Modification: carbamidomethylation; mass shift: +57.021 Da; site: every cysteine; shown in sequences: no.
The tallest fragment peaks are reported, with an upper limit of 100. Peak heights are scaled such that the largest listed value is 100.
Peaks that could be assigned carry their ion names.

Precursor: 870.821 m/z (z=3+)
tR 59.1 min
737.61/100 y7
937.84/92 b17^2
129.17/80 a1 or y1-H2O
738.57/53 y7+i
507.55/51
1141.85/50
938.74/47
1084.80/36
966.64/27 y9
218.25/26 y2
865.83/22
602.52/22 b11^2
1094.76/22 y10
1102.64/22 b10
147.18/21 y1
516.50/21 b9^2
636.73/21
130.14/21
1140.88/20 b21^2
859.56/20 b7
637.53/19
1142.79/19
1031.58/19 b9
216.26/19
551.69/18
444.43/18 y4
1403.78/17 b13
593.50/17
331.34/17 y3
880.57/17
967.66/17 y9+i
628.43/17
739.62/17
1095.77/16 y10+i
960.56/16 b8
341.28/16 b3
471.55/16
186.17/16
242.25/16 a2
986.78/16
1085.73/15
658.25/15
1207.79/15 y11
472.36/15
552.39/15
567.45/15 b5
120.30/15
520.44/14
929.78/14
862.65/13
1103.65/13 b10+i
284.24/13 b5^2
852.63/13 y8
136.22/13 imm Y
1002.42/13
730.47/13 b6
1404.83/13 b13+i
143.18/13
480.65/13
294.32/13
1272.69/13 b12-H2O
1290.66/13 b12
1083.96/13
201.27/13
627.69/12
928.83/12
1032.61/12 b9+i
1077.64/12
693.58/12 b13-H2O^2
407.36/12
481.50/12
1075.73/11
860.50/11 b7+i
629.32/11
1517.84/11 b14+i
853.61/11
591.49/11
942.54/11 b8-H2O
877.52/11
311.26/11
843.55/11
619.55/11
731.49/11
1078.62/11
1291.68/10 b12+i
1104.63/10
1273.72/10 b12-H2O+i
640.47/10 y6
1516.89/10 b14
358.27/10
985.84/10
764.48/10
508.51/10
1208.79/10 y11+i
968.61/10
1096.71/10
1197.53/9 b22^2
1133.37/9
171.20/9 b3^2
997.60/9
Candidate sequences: {"RLAPEYETAATSLLKNDPPVLLAK": 0.99}
Elemental formula: C118H196N30O36; Explained intensity: 51%; Cleavages seen: 19 of 23; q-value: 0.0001; Protein match: Protein disulfide-isomerase (A0A913YKW8); Protein positions: 890-913; Protein's organism: Exaiptasia diaphana; Precursor neutral mass: 2609.441 Da; Residues whose order the peaks leave open: R1-A3, P4-E5, P19-V20

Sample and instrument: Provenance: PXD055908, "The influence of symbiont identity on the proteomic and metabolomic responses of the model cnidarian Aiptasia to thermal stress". Sample from Exaiptasia diaphana. Host fraction separated from symbionts by centrifugation, freeze-dried; proteins from metabolite-extraction pellet by filter-aided prep (SDC, reduction, alkylation, trypsin), C18 desalting; nanoLC C18 gradient, Orbitrap Fusion Lumos DDA top-20 HCD, ion-trap MS2. Sample conditions: material: host tissue fraction (symbionts removed). Peptides were generated by digestion with trypsin. Acquired on Orbitrap Fusion Lumos with HCD. Fragment masses are of low resolution, good to about 0.5 m/z.